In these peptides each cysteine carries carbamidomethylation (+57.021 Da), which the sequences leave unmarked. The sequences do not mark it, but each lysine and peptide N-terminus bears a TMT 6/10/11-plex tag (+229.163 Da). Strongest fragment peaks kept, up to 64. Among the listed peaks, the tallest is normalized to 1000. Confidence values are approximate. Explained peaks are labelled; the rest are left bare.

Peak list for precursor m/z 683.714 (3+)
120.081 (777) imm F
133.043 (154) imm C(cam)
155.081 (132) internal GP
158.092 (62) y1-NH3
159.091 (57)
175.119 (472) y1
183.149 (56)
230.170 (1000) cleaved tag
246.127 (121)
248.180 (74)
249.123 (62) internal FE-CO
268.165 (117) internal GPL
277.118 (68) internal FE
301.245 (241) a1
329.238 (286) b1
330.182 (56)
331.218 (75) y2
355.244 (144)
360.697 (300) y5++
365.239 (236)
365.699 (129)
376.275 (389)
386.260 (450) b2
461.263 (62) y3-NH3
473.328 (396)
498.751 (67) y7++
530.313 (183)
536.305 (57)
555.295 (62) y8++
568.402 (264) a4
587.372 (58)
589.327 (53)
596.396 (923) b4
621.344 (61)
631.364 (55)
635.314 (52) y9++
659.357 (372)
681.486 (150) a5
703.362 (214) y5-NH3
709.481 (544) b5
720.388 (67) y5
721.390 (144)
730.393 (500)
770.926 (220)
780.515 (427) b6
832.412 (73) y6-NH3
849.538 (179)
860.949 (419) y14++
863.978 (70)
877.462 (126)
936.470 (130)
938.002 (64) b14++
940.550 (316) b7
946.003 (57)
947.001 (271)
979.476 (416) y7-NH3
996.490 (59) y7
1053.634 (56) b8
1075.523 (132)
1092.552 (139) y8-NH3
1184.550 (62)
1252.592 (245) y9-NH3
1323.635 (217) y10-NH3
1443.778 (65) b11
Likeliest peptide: VGPLLACLFENQFRR
Confidence in the match: firm, 99%
Alternative assignments: none in contention
Bond coverage: 11 of 14
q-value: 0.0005
Protein match: Eosinophil peroxidase (EPX, P11678)
Residues: 629-643
Neutral mass: 2048.120 Da

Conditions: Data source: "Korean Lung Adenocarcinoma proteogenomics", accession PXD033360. Taxon: Homo sapiens. Recorded for this sample: material: lung tissue; clinical group: never-smoker lung adenocarcinoma without EGFR or ALK alteration; extract: tryptic peptides, high-pH reversed-phase fraction, global proteome; fraction: 12. Digestion of the proteins employed trypsin. The peptide ions were fragmented by HCD; the mass spectrometer was Q Exactive.